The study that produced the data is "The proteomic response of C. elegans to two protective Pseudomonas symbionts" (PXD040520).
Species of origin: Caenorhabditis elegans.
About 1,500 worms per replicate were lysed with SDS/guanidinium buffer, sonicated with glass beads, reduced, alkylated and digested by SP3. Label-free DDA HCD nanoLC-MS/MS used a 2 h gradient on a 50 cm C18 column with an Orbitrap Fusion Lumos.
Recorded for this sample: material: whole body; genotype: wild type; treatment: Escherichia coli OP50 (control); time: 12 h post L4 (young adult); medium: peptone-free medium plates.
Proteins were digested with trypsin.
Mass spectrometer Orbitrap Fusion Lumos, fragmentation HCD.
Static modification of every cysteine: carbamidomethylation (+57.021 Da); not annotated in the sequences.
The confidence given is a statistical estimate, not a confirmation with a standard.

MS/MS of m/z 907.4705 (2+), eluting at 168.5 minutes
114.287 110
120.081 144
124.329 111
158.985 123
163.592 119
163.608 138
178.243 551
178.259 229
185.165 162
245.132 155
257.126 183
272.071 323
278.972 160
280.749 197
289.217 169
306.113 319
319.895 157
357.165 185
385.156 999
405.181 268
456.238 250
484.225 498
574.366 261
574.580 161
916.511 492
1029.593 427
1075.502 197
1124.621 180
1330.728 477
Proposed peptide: CQ[Ammonia-loss]LVSDVIVNELVNTK
Conf.: 40%
Not ruled out: nothing close
Peak labels:
ion	m/z
b2	272.07
a3	357.17
b3	385.16
b4	484.23
y5	574.37
y8	916.51
y9	1029.59
y12	1330.73